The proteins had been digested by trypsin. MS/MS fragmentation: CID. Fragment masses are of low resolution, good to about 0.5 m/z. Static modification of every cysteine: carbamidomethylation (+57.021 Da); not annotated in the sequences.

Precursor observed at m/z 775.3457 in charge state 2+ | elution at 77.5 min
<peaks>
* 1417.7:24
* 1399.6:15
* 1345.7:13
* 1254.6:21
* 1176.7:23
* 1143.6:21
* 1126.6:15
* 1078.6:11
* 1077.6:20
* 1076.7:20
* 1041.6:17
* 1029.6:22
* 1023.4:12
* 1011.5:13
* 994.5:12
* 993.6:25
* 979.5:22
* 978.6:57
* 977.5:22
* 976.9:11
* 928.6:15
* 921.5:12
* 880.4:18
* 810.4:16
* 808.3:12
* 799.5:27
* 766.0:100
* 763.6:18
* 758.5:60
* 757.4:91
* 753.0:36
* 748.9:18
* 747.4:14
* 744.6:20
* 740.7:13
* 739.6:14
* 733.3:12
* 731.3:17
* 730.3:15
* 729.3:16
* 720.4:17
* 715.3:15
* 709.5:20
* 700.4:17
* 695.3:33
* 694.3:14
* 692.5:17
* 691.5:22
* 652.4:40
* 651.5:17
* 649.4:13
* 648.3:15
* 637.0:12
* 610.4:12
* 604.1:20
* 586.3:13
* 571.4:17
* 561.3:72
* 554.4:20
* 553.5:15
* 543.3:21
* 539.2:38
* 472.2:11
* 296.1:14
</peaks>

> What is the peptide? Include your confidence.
{"ENYNTEFLDKYN": 0.99}

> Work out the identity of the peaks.
ion	m/z
prec-H2O++	766.0
y(5)	652.4
y(4)	539.2
y(6)	799.5
b(8)-H2O	993.6
b(11)	1417.7
y(8)	1029.6
b(10)	1254.6
y(9)	1143.6
b(7)-H2O	880.4
b(9)	1126.6
b(11)-H2O	1399.6
y(7)	928.6
y(2)	296.1
b(8)	1011.5
b(6)-H2O	733.3
b(8)-H2O iso1	994.5